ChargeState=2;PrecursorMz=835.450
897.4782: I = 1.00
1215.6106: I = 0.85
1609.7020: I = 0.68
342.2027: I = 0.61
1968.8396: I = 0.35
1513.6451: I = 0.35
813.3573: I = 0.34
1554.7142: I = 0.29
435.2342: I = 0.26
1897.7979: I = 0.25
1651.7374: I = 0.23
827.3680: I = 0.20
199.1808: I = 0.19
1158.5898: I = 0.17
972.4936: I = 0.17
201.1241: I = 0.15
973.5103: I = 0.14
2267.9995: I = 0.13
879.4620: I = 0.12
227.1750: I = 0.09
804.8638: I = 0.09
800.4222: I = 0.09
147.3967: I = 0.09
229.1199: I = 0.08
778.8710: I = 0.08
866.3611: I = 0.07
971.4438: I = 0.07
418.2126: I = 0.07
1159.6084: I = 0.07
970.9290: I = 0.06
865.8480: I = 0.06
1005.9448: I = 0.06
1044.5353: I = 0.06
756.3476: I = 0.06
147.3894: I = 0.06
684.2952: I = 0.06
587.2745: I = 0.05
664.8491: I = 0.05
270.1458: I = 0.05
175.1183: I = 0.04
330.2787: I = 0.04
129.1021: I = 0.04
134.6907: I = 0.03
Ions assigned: y1-18 (129.1021); a2 (199.1808); int SI (201.1241); b2 (227.1750); int LD (229.1199); b3 (342.2027); y14^2+ (664.8491); y8 (800.4222); y9-18 (879.4620); y9 (897.4782); y10 (1044.5353); y12 (1158.5898); y13 (1215.6106)
Top candidate: LLDIGGGFPGGTHTSIK [probable, 90%]
PTMs: none | Chemical formula: C75H120N20O23 | Intensity explained: 44% | Protein's organism: Trichoplusia ni | Measured neutral mass: 1668.885 Da | Residues whose order the peaks leave open: G10-K17

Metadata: The study's record names Spodoptera frugiperda and Trichoplusia ni. The protease here was trypsin. Fragment m/z values are singly charged equivalents where a charge could be assigned, and as recorded otherwise.